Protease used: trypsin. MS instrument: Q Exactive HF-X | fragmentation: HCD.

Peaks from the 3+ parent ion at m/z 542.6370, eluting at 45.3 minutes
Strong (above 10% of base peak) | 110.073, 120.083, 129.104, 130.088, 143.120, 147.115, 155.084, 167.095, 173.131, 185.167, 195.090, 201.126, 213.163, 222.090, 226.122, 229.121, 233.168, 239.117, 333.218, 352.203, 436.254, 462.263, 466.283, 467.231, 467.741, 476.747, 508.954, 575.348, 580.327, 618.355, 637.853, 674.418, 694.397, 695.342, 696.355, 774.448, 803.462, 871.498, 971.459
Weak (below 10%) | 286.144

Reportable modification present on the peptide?
The answer is no.

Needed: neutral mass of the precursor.
Evaluating 3 × (m/z − 1.00728) gives 1624.889 Da.

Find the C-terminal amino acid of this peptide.
The residue is lysine (K).

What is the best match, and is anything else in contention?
{"THLDLDKEVLESVK": 0.99}

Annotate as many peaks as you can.
147.12 y1+ +K, 333.22 y3+ +SV, 462.26 y4+ +E, 575.35 y5+ +L, 674.42 y6+ +V, 803.46 y7+ +E, 466.28 y8++ +K, 637.85 y11++ +DLD, 694.40 y12++ +L, 508.95 y13+++ +H, 239.12 b2+ +TH, 352.20 b3+ +L, 467.23 b4+ +D, 695.34 b6+ +LD, 476.75 b8++ +KE, 129.10 y1-H2O+, 130.09 y1-NH3+, 467.74 b8-H2O++, 185.17 int VL-CO, 201.13 int LD-CO, 213.16 int VL, 229.12 int LD, 110.07 immonium H